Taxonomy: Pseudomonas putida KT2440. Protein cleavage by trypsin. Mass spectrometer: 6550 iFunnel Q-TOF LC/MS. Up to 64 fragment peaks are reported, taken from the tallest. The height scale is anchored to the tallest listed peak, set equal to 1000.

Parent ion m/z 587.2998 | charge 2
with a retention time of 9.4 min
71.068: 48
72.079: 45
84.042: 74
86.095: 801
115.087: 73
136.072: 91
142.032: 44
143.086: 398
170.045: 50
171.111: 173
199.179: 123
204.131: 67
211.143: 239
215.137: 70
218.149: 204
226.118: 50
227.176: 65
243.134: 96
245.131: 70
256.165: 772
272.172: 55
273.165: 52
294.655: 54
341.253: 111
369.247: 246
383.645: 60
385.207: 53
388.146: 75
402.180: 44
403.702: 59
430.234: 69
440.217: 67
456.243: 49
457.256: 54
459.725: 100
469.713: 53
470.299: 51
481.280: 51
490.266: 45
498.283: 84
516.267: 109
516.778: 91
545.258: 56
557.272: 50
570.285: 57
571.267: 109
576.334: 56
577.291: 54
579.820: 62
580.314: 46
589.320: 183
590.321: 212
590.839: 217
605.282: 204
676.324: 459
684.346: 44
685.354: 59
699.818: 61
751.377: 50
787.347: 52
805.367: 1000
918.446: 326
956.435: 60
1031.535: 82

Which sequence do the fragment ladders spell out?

Taking the precursor at m/z 587.2998 with its charge of 2+, we get a neutral mass of 1172.585 Da.

The y ladder begins at 19.018 (water plus a proton) and is read from the C-terminus:
y? 490.266: +471.248 = a gap (residues unknown)
y? 605.282: +115.016 = D
y? 676.324: +71.042 = A
y? 805.367: +129.043 = E
y? 918.446: +113.079 = L/I
y? 1031.535: +113.089 = L/I
End of the y ladder to MH+: 142.06 = tentatively A + A

b ladder from the N-terminus, baseline proton = 1.007:
b? 256.165: +255.158 = a gap, perhaps R + V
b? 369.247: +113.082 = L/I
b? 498.283: +129.036 = E
b? 684.346: +186.063 = a gap, perhaps W, or A + D, or E + G
Step from the final b ion to the whole peptide (MH+ - H2O): 471.24 = a gap (residues unknown)

Partial sequence: <142.06>LLEAD<471.248>. Read L as L or I.

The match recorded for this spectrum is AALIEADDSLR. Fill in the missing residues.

The gap of 142.06 is AA, calculated 142.074.
The gap of 471.248 is DSLR, calculated 471.244.
Its calculated mass is 1172.604 Da, and the precursor gives 1172.585.

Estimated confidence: 90%
Ions assigned:
m/z 805.367: y_7+
m/z 86.095: imm(L/I)
m/z 256.165: b_3+
m/z 676.324: y_6+
m/z 918.446: y_8+
m/z 369.247: b_4+
m/z 605.282: y_5+
m/z 199.179: LI-CO internal
m/z 341.253: a_4+
m/z 516.267: y_9++
m/z 459.725: y_8++
m/z 243.134: IE internal
m/z 498.283: b_5+
m/z 1031.535: y_9+
m/z 84.042: imm(E-H2O)
m/z 115.087: a_2+
m/z 215.137: IE-CO internal
m/z 227.176: LI internal
m/z 787.347: y_7-H2O+
m/z 490.266: y_4+
m/z 684.346: b_7+